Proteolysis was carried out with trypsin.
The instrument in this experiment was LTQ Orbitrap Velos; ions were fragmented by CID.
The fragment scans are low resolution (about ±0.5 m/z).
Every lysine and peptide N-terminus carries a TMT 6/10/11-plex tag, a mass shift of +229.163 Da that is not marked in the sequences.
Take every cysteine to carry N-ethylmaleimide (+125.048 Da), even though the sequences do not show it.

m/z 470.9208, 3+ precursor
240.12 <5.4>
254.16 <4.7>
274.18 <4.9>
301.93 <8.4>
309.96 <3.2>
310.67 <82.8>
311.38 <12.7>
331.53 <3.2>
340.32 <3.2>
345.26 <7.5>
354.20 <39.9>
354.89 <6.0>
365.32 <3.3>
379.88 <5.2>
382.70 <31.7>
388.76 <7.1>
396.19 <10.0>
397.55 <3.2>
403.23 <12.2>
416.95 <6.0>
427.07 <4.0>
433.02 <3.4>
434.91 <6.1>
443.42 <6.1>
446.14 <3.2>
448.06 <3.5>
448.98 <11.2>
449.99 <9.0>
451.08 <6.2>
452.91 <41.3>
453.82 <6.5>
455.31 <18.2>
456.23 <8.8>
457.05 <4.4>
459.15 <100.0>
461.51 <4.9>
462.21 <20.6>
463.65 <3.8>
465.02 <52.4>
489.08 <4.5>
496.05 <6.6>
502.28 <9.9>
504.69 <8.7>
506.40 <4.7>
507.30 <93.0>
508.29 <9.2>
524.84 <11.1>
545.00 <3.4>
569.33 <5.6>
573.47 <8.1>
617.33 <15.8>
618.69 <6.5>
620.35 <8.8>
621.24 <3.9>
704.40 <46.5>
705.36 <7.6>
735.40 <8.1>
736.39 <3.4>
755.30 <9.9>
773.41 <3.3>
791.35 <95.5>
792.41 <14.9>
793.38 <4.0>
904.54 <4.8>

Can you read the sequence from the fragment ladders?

From precursor m/z 470.9208 and charge 3+, the neutral mass comes to 1409.741 Da.

y-ion ladder, read starting at the C-terminus, from H2O plus a proton (19.018):
y2 274.18: +255.16 = possibly R + V (order not shown)
y3 403.23: +129.05 = E
y4 502.28: +99.05 = V
y5 617.33: +115.05 = D
y6 704.40: +87.07 = S
y7 791.35: +86.95 = S
y8 904.54: +113.19 = L/I
Mass difference, last y ion to MH+: 506.21 = possibly N + Y, after taking off the terminal +229.16 (order not shown)

We read the b series from the N-terminus, starting from a proton (1.007):
b2 507.30: +506.29 = possibly N + Y, after taking off the terminal +229.16 (order not shown)
b3 620.35: +113.05 = L/I

Sequence with mass gaps: <gap 506.29>LSSDVE<gap 255.16>. L = Leu or Ile.

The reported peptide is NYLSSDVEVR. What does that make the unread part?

506.29: (tmt)-NY, 506.269 by calculation
255.16: VR, 255.170 by calculation
Total: 1409.735 Da calculated, 1409.741 Da from the precursor.

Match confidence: very strong
Explained peaks: 274.18 y2+, 403.23 y3+, 502.28 y4+, 617.33 y5+, 704.40 y6+, 791.35 y7+, 396.19 y7++, 904.54 y8+, 452.91 y8++, 507.30 b2+, 620.35 b3+, 310.67 b3++, 354.20 b4++, 455.31 b6++, 504.69 b7++, 569.33 b8++, 773.41 y7-H2O+, 465.02 p-H2O+++, 508.29 b2+ isotope, 621.24 b3+ isotope, 705.36 y6+ isotope, 792.41 y7+ isotope